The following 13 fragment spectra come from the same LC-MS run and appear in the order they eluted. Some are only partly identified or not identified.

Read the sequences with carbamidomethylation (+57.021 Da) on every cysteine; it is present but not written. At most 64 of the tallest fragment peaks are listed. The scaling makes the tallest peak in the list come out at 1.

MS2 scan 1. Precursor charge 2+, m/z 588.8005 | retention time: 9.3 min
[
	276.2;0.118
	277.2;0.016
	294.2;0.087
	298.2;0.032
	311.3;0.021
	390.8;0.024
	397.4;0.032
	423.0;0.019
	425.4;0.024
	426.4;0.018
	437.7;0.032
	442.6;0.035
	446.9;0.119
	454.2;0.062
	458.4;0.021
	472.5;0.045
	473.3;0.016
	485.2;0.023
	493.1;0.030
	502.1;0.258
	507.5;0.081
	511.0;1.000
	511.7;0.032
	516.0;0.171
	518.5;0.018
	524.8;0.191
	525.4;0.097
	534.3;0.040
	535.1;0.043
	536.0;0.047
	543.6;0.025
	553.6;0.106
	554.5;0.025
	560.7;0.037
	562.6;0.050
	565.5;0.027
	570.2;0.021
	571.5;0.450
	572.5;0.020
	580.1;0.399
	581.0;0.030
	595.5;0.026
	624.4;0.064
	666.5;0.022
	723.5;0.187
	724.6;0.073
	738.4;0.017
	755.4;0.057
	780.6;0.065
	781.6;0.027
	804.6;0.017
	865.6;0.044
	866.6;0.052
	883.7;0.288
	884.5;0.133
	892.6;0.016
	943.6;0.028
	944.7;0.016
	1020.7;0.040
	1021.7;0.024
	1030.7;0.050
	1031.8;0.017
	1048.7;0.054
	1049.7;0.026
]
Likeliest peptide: GVHCGLRYSK (confidence 99%)
Intensity explained: 64% | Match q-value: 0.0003 | From protein: Arginine biosynthesis bifunctional protein ArgJ (argJ, P36843) | Protein positions: 26-35 | Species: Bacillus subtilis | Precursor neutral mass: 1175.586 Da | Order not fixed by the main ion series: G1-V2
Ion assignments: y(3) (397.4), y(4) (553.6), y(5) (666.5), y(6) (723.5), y(7) (883.7), y(8) (1020.7), y(8)++ (511.0), b(3) (294.2), b(4) (454.2), b(6) (624.4), b(7) (780.6), b(8) (943.6), b(9) (1030.7), b(9)++ (516.0), y(7)-H2O (865.6), y(7)-NH3 (866.6), y(8)-H2O++ (502.1), b(3)-H2O (276.2), prec-H2O++ (580.1), y(4) iso1 (554.5), y(6) iso1 (724.6), b(7) iso1 (781.6), y(7) iso1 (884.5), b(8) iso1 (944.7), y(8) iso1 (1021.7), b(9) iso1 (1031.8)

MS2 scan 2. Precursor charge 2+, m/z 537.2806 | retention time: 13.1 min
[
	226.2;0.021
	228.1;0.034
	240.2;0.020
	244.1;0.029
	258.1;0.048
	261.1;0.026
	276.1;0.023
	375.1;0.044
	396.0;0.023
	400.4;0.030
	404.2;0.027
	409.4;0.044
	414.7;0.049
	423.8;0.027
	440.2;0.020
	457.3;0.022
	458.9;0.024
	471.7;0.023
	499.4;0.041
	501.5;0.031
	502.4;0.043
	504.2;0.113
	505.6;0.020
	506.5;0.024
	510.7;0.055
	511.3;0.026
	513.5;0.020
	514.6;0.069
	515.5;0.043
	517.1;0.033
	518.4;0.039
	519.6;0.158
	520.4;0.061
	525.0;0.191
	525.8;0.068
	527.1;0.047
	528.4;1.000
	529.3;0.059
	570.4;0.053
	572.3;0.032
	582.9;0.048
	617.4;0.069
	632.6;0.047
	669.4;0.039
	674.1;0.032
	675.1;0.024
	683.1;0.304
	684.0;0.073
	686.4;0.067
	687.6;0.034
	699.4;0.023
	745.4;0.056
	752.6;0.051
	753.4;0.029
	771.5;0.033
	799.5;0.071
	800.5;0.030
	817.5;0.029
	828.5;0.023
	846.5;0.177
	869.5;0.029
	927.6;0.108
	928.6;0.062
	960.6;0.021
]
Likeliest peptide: INTQIENNK (confidence 99%)
Intensity explained: 44% | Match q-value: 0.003 | From protein: Uncharacterized protein YrzA (yrzA, O32030) | Protein positions: 27-35 | Species: Bacillus subtilis | Precursor neutral mass: 1072.547 Da | Order not fixed by the main ion series: none
Ion assignments: y(2) (261.1), y(3) (375.1), y(4) (504.2), y(5) (617.4), y(6) (745.4), y(7) (846.5), y(8) (960.6), b(2) (228.1), b(4) (457.3), b(5) (570.4), b(6) (699.4), b(8) (927.6), y(7)-H2O (828.5), b(4)-NH3 (440.2), prec-H2O++ (528.4), b(8) iso1 (928.6)

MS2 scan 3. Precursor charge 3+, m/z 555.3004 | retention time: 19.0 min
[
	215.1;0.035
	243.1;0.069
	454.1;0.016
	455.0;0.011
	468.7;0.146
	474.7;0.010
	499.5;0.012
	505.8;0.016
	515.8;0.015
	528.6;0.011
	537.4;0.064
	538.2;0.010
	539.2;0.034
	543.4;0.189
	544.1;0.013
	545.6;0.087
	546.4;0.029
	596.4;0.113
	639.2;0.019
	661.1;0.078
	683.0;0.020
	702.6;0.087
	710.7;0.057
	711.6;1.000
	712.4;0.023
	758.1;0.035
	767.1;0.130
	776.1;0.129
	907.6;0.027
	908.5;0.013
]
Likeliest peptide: IETETGASTATISRVK (confidence 90%)
Intensity explained: 75% | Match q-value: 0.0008 | From protein: Uncharacterized protein YerC (yerC, Q7BVT7) | Protein positions: 62-77 | Species: Bacillus subtilis | Precursor neutral mass: 1662.879 Da | Order not fixed by the main ion series: G6-K16
Ion assignments: y(11)++ (545.6), y(12)++ (596.4), y(13)++ (661.1), y(14)++ (711.6), y(15)++ (776.1), b(2) (243.1), y(14)-H2O+++ (468.7), y(15)-H2O++ (767.1), a(2) (215.1), y(14)-H2O++ or b(7) (702.6)

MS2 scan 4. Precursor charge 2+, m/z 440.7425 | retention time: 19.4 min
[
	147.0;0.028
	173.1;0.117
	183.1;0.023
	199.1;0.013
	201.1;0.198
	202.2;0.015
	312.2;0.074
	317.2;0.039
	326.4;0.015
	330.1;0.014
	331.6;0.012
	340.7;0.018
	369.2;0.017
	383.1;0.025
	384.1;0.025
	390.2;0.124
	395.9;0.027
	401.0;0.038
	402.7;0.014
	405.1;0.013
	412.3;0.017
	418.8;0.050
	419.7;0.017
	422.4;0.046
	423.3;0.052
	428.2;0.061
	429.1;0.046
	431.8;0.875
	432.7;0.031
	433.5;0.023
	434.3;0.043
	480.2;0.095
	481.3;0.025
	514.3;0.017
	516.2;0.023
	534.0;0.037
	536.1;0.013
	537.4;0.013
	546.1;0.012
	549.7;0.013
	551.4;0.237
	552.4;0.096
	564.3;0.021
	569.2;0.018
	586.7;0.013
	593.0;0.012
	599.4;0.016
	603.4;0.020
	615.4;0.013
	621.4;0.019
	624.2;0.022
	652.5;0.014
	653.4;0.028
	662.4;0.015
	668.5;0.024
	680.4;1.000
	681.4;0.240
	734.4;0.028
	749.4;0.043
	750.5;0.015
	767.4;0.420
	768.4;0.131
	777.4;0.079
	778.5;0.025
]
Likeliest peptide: LSEAYGIK (confidence 99%)
Intensity explained: 76% | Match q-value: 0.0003 | From protein: Acetolactate synthase large subunit (ilvB, P37251) | Protein positions: 513-520 | Species: Bacillus subtilis | Precursor neutral mass: 879.470 Da | Order not fixed by the main ion series: G6-I7
Ion assignments: y(1) (147.0), y(3) (317.2), y(4) (480.2), y(5) (551.4), y(6) (680.4), y(7) (767.4), b(2) (201.1), b(4) (401.0), b(5) (564.3), b(7) (734.4), y(7)-H2O (749.4), b(2)-H2O (183.1), b(3)-H2O (312.2), a(2) (173.1), prec-H2O++ (431.8), y(4) iso1 (481.3), y(5) iso1 (552.4), y(6) iso1 (681.4), y(7)-H2O iso1 (750.5), y(7) iso1 (768.4)

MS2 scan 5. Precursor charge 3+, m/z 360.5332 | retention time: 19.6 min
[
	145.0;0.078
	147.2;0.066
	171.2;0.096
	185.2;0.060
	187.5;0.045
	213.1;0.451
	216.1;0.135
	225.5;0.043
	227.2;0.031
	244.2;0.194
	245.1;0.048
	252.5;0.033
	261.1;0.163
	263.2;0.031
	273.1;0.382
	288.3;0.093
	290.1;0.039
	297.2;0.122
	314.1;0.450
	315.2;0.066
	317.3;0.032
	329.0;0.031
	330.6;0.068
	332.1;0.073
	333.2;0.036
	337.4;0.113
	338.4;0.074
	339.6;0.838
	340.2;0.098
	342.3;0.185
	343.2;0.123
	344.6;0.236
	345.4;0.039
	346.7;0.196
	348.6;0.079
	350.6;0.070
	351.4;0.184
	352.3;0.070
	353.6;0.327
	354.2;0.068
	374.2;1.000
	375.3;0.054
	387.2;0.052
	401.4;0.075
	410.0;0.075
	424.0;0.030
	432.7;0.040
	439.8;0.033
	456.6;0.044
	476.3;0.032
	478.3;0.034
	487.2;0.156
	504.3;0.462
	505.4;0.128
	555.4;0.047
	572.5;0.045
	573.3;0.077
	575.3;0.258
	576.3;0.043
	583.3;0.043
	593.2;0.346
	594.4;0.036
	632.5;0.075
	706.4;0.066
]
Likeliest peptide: ARYSDILNK (confidence 99%)
Intensity explained: 30% | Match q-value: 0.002 | From protein: Putative antitoxin YutD (yutD, O32127) | Protein positions: 26-34 | Species: Bacillus subtilis | Precursor neutral mass: 1078.578 Da | Order not fixed by the main ion series: A1-S4
Ion assignments: y(1) (147.2), y(2) (261.1), y(3) (374.2), y(4) (487.2), b(4) (478.3), b(5) (593.2), b(5)++ (297.2), b(6) (706.4), b(6)++ (353.6), b(5)-H2O++ (288.3), y(4)++ or y(2)-NH3 (244.2), y(3) iso1 (375.3), b(5) iso1 (594.4)

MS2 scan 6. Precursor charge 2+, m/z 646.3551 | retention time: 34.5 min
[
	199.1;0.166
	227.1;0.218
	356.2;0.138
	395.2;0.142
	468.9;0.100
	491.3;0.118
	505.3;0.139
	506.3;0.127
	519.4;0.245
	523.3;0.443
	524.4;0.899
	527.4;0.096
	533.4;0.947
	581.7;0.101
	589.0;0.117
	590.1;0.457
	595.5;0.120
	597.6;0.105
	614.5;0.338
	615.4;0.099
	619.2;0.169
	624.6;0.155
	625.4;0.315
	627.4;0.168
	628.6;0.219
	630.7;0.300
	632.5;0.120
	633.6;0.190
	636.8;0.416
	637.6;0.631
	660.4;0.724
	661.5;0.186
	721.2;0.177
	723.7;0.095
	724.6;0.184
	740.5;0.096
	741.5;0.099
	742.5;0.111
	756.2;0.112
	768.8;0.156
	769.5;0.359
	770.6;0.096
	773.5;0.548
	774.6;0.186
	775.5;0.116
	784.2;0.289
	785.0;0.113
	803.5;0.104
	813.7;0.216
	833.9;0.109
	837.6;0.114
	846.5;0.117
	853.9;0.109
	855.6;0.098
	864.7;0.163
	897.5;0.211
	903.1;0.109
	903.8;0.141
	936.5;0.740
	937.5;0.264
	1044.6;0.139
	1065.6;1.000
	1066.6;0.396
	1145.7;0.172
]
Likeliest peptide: LIEYIHQFTK (confidence 99%)
Intensity explained: 57% | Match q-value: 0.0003 | From protein: Acetolactate synthase large subunit (ilvB, P37251) | Protein positions: 383-392 | Species: Bacillus subtilis | Precursor neutral mass: 1290.696 Da | Order not fixed by the main ion series: none
Ion assignments: y(3) (395.2), y(4) (523.3), y(5) (660.4), y(6) (773.5), y(7) (936.5), y(7)++ (468.9), y(8) (1065.6), y(8)++ (533.4), y(9)++ (590.1), b(2) (227.1), b(3) (356.2), b(4) (519.4), b(5) (632.5), b(6) (769.5), b(7) (897.5), b(8) (1044.6), b(9) (1145.7), y(4)-H2O (505.3), a(2) (199.1), a(4) (491.3), prec-H2O++ (637.6), y(5) iso1 (661.5), b(6) iso1 (770.6), y(6) iso1 (774.6), y(7) iso1 (937.5), y(8) iso1 (1066.6)

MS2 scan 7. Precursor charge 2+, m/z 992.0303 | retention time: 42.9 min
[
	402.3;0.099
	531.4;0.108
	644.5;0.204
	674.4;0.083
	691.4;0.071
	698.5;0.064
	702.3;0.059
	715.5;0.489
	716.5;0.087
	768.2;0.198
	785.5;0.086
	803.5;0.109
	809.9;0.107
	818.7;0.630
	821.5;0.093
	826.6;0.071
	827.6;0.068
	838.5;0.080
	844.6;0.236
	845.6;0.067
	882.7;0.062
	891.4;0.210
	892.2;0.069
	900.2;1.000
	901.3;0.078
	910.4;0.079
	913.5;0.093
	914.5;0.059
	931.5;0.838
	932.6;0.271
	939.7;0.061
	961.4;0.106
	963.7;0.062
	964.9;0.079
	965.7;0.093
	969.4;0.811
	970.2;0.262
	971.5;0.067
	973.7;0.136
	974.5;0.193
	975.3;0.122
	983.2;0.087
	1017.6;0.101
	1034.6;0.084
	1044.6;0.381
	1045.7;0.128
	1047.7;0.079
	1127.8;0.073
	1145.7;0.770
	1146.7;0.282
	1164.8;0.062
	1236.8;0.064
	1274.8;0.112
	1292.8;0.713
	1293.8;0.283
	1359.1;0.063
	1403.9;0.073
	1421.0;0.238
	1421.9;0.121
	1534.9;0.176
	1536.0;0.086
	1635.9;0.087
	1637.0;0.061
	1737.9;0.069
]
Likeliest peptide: ALYTNQFTLSEALERVK (confidence 99%)
Intensity explained: 73% | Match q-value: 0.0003 | From protein: 1-(5-phosphoribosyl)-5-[(5-phosphoribosylamino)methylideneamino] imidazole-4-carboxamide isomerase (hisA, O35006) | Protein positions: 227-243 | Species: Bacillus subtilis | Precursor neutral mass: 1982.046 Da | Order not fixed by the main ion series: A1-L2, V16-K17
Ion assignments: y(3) (402.3), y(4) (531.4), y(5) (644.5), y(6) (715.5), y(7) (844.6), y(8) (931.5), y(9) (1044.6), y(10) (1145.7), y(11) (1292.8), y(12) (1421.0), y(13) (1534.9), y(13)++ (768.2), y(14) (1635.9), y(14)++ (818.7), y(15)++ (900.2), b(6) (691.4), b(7) (838.5), b(8) (939.7), b(15) (1737.9), y(6)-NH3 (698.5), y(7)-H2O (826.6), y(8)-H2O (913.5), y(10)-H2O (1127.8), y(11)-H2O (1274.8), y(12)-NH3 (1403.9), b(6)-NH3 (674.4), b(7)-NH3 (821.5), b(9)-H2O (1034.6), prec-H2O++ (983.2), y(6) iso1 (716.5), y(7) iso1 (845.6), y(8) iso1 (932.6), y(9) iso1 (1045.7), y(10) iso1 (1146.7), y(11) iso1 (1293.8), y(12) iso1 (1421.9), y(13) iso1 (1536.0), y(14) iso1 (1637.0)

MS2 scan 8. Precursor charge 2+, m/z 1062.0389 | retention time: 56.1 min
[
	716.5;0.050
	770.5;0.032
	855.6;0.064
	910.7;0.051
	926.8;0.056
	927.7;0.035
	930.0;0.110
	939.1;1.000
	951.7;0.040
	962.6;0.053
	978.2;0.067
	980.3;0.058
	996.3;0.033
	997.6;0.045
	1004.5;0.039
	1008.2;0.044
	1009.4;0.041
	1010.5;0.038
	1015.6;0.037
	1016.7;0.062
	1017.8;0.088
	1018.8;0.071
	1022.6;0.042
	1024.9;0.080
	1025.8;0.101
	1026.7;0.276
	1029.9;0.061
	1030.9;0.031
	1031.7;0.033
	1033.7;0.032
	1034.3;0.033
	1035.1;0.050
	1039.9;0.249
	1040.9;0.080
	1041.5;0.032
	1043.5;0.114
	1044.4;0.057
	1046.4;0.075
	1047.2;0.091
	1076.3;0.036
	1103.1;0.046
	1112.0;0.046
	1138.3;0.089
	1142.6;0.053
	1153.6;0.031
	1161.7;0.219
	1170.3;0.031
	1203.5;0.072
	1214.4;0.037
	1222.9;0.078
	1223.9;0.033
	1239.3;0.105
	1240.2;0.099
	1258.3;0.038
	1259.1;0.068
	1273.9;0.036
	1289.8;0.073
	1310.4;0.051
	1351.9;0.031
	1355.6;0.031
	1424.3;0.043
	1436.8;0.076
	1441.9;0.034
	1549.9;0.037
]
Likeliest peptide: FVPETLM[Oxidation]QPLDEIQTAFK (confidence 90%)
Intensity explained: 33% | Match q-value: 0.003 | From protein: Tryptophan synthase beta chain (trpB, P07600) | Protein positions: 18-35 | Species: Bacillus subtilis | Precursor neutral mass: 2122.063 Da | Order not fixed by the main ion series: F1-V2, P3-T5, P9-L10, D11-K18
Ion assignments: y(8) (951.7), y(10) (1161.7), y(11) (1289.8), y(12) (1436.8), y(13) (1549.9), y(16)++ (939.1), b(8) (962.6), y(16)-H2O++ (930.0), b(9)-H2O (1041.5)

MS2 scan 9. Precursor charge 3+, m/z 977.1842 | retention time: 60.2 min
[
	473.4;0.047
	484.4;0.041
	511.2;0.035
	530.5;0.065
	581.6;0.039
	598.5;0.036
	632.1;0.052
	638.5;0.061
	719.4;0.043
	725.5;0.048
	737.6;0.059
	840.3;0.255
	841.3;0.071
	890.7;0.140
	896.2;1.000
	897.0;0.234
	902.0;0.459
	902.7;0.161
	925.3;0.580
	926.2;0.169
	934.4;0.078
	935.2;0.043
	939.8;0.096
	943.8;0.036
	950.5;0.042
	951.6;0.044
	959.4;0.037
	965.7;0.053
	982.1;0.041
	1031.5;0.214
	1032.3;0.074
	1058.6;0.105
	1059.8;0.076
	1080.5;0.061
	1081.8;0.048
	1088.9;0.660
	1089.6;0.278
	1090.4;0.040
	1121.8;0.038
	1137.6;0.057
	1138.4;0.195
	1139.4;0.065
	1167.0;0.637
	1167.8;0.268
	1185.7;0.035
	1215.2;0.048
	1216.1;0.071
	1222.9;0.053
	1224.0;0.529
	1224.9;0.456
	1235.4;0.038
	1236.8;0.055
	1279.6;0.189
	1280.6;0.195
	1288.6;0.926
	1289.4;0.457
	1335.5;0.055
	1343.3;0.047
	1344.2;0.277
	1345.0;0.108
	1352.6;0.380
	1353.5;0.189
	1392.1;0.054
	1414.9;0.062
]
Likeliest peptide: LLQENGVDVIGISEVTGFPEIMDGRLK (confidence 99%)
Intensity explained: 59% | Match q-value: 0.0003 | From protein: Bifunctional purine biosynthesis protein PurH (purH, P12048) | Protein positions: 39-65 | Species: Bacillus subtilis | Precursor neutral mass: 2928.531 Da | Order not fixed by the main ion series: G6-V7, V9-I10, S13-F18, P19-I21, M22-D23, G24-K27
Ion assignments: y(4) (473.4), y(6) (719.4), y(9) (1058.6), y(15)++ (840.3), y(16)++ (896.2), y(17)++ (925.3), y(19)++ (1031.5), y(20)++ (1088.9), y(22)++ (1167.0), y(23)++ (1224.0), y(24)++ (1288.6), y(25)++ (1352.6), y(25)+++ (902.0), y(26)+++ (939.8), b(4) (484.4), b(5) (598.5), b(10) (1081.8), b(9)-H2O (950.5), y(21)++ or b(11) (1138.4), y(24)-NH3++ or y(24)-H2O++ (1279.6), y(9) iso1 (1059.8)

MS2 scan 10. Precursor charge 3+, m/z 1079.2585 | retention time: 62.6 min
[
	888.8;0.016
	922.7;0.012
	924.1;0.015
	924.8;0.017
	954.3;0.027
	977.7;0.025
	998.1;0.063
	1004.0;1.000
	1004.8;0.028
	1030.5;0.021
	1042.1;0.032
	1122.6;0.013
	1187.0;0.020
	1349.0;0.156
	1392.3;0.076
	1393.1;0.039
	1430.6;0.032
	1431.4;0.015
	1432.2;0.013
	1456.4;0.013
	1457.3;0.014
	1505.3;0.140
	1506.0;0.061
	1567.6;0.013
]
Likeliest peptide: INPESPNIQAIVIAPTRELAIQVSEELYK (confidence 60%)
Precursor neutral mass: 3234.754 Da
Ion assignments: y(18)++ (1030.5), y(27)++ (1505.3), y(27)+++ (1004.0), y(8)-H2O (977.7)

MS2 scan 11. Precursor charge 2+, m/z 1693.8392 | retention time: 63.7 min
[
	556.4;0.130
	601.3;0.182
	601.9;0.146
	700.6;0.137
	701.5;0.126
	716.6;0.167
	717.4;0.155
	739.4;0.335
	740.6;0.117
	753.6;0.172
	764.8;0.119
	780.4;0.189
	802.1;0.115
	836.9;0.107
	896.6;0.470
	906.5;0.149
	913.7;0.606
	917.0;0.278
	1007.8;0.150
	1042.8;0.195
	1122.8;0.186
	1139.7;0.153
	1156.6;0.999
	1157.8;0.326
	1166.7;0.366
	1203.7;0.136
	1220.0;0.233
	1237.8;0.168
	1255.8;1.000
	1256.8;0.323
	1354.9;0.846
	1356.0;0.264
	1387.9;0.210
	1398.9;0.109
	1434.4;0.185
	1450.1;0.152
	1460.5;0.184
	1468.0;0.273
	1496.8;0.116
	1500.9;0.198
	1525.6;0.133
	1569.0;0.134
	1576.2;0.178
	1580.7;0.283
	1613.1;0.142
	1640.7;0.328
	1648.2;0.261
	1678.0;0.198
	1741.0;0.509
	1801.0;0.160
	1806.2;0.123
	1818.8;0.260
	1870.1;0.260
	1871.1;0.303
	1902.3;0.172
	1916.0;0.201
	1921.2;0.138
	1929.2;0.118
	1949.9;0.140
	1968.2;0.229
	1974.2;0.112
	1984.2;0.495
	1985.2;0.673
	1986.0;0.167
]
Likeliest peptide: TETGLVVNVPFFVNEGDTLVVNTSDGSYVSRA (confidence 90%)
Intensity explained: 54% | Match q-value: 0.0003 | From protein: Elongation factor P (efp, P49778) | Protein positions: 154-185 | Species: Bacillus subtilis | Precursor neutral mass: 3385.664 Da | Order not fixed by the main ion series: T1-V6, N8-V9, P10-V13, G16-D17, T23-D25, G26-A32
Ion assignments: y(7) (739.4), y(10) (1042.8), y(11) (1156.6), y(12) (1255.8), y(13) (1354.9), y(14) (1468.0), y(15) (1569.0), y(17) (1741.0), y(18) (1870.1), y(19) (1984.2), b(6) (601.3), b(7) (700.6), b(9) (913.7), b(9)-NH3 (896.6), b(14)-NH3 (1500.9), b(17)-H2O (1801.0), b(11)-H2O or y(11)-NH3 (1139.7), y(12)-H2O or y(23)++ (1237.8), y(7) iso1 (740.6), y(12) iso1 (1256.8), y(13) iso1 (1356.0), y(18) iso1 (1871.1), y(19) iso1 (1985.2)

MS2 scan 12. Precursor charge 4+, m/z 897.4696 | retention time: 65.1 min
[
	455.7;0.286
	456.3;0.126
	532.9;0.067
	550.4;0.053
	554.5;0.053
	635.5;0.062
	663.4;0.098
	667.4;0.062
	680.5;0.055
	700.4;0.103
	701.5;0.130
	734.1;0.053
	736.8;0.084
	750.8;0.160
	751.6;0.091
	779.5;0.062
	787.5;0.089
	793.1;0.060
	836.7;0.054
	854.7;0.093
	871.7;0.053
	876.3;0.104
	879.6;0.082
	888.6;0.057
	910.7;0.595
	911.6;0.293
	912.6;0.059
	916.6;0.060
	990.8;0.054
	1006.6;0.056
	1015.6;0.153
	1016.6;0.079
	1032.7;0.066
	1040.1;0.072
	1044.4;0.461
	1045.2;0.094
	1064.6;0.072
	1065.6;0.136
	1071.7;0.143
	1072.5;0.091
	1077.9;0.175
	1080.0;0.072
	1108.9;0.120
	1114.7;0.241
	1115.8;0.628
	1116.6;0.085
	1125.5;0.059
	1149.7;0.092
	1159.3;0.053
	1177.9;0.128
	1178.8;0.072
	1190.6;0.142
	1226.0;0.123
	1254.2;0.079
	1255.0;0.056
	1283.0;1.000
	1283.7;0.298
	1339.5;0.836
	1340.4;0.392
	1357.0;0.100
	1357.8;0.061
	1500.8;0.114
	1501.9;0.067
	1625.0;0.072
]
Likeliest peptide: DVTGFVLGGHGDDMVPLVRYSYAGGIPLETLIPK (confidence 90%)
Intensity explained: 45% | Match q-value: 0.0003 | From protein: Malate dehydrogenase (mdh, P49814) | Protein positions: 171-204 | Species: Bacillus subtilis | Precursor neutral mass: 3585.849 Da | Order not fixed by the main ion series: D1-D13, P16-S21, Y22-A23, P27-L28, E29-L31, I32-K34
Ion assignments: y(6) (700.4), y(8) (910.7), y(19)++ (1044.4), y(21)++ (1159.3), b(14)++ (701.5), b(15) (1500.8), b(15)++ (750.8), b(21)++ (1108.9), b(23)++ (1226.0), b(24)++ (1254.2), b(25)++ (1283.0), b(26)++ (1339.5), b(31)+++ (1077.9), y(5)-NH3 (554.5), y(8) iso1 (911.6), b(15) iso1 (1501.9)

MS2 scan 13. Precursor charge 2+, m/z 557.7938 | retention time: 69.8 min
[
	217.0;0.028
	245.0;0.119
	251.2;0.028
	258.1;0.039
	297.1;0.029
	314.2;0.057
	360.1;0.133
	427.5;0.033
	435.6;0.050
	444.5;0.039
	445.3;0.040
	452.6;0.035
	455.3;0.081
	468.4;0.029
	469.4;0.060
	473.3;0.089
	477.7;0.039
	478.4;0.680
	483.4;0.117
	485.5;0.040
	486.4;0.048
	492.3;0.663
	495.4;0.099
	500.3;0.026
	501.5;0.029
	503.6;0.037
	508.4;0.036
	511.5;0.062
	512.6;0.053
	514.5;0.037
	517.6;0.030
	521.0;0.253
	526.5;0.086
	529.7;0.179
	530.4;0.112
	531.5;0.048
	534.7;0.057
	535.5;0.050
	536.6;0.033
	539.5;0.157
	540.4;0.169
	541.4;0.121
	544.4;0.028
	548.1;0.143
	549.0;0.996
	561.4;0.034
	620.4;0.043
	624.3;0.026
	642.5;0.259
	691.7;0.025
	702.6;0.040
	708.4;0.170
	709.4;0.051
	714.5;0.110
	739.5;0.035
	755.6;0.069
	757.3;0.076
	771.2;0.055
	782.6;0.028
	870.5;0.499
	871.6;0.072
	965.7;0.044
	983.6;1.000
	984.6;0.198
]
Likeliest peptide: DEDLFHLLI (confidence 99%)
Intensity explained: 55% | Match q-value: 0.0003 | From protein: L-threonine dehydratase biosynthetic IlvA (ilvA, P37946) | Protein positions: 414-422 | Species: Bacillus subtilis | Precursor neutral mass: 1113.573 Da | Order not fixed by the main ion series: D1-E2
Ion assignments: y(4) (495.4), y(5) (642.5), y(6) (755.6), y(7) (870.5), b(2) (245.0), b(3) (360.1), b(4) (473.3), b(5) (620.4), b(6) (757.3), b(8) (983.6), b(8)++ (492.3), b(4)-H2O (455.3), b(8)-H2O (965.7), a(2) (217.0), prec-H2O++ (549.0), y(7) iso1 (871.6), b(8) iso1 (984.6)

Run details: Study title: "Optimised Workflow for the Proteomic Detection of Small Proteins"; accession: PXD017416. The sample was taken from Bacillus subtilis subsp. subtilis str. 168. Sample details: strain: 168 trp+; material: cells (intracellular proteins); extract: Lys-C digest; method: LTQ Orbitrap Elite, CID. How were the ions fragmented? By CID. MS2 resolution: low (0.5 m/z tolerance).